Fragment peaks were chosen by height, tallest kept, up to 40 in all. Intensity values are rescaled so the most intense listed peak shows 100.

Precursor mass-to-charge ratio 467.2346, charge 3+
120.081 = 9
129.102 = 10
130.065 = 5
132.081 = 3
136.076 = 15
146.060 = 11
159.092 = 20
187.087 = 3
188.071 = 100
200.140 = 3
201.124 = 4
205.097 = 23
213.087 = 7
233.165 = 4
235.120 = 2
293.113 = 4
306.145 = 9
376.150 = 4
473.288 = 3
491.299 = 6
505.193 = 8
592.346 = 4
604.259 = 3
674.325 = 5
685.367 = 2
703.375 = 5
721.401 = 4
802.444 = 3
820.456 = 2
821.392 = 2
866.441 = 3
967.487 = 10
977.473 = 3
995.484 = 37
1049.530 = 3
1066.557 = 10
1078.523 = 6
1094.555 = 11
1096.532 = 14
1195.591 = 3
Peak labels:
m/z 205.097: y1 +W
m/z 306.145: y2 +T
m/z 200.140: b2 +KA
m/z 491.299: b4 +KY
m/z 703.375: b6 +PD
m/z 866.441: b7 +Y
m/z 995.484: b8 +E
m/z 1094.555: b9 +V
m/z 1195.591: b10 +T
m/z 187.087: y1-H2O
m/z 473.288: b4-H2O
m/z 685.367: b6-H2O
m/z 977.473: b8-H2O
m/z 967.487: a8
m/z 1066.557: a9
m/z 376.150: internal YPD
m/z 505.193: internal PDYE
m/z 604.259: internal PDYEV
m/z 136.076: immonium Y
m/z 159.092: immonium W
Likeliest peptide: KAKYPDYEVTW
P(correct): 0.99
Other contenders: nothing close
Theoretical neutral mass: 1398.6820 Da
Precursor error: +0.0 ppm
Matched intensity: 47%
Bond coverage: 7 of 10
Taxon: Homo sapiens
Residues the ladder does not order: K1-A2, K3-Y4, P5-D6

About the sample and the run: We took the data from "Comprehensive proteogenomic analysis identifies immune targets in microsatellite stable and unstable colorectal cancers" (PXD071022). The sample material stems from Homo sapiens. Sample conditions: material: primary tumor tissue (colon); clinical group: colorectal adenocarcinoma; extract: HLA class I peptides (W6/32 immunoprecipitation). Digestion protocol: none (no protease). The experiment used Orbitrap Ascend as its mass spectrometer.